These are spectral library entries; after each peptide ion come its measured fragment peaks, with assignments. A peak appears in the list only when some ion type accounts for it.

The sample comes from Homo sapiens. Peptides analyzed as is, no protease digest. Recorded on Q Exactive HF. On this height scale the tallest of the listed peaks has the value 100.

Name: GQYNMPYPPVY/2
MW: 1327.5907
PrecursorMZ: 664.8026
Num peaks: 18
101.072 2 imm. Q
104.054 2 imm. M
136.076 19 imm. Y
169.061 4 b2-NH3
169.134 3 int(PV-CO)
182.081 15 y1
186.088 14 b2
197.129 8 int(PV)
233.130 2 int(PY-CO)
261.125 4 int(PY)
278.114 3 int(YN)
294.182 7 int(PPV)
378.204 4 y3
446.169 4 b4-NH3
475.256 100 y4
594.235 4 b5
837.324 4 b7-NH3
854.355 3 b7
Probability: 0.99

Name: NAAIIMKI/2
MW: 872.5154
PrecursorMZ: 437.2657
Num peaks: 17
84.081 14 imm. K-NH3
86.097 100 imm. L/I
87.056 19 a1
132.102 19 y1
158.093 80 a2
186.087 45 b2
240.098 6 b3-NH3
256.166 4 int(AAI)
257.125 31 b3
260.197 43 y2
298.213 27 int(AII)
309.208 5 y5^2
370.208 7 b4
391.237 28 y3
504.322 15 y4
617.406 7 y5
688.439 6 y6
Probability: 0.99

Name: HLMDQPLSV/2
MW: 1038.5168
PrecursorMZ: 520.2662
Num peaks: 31
72.082 10 imm. V
84.045 6 imm. Q-NH3
86.097 14 imm. L/I
101.072 3 imm. Q
110.072 8 imm. H
118.087 9 y1
173.129 2 int(LS-CO)
183.150 6 int(PL-CO)
187.108 4 y2-H2O
201.124 3 int(LS)
205.119 28 y2
211.145 4 int(PL)
223.156 5 a2
251.151 11 b2
280.166 2 int(PLS-H2O)
298.177 6 int(PLS)
364.180 1 b3-H2O
382.191 3 b3
397.245 2 y4-H2O
415.255 1 y4
453.215 1 b8-NH3^2
497.218 9 b4
597.284 3 a5
607.267 4 b5-H2O
608.251 4 b5-NH3
625.277 100 b5
722.328 9 b6
807.415 2 a7
835.417 4 b7
904.431 1 b8-H2O
922.447 4 b8
Probability: 0.99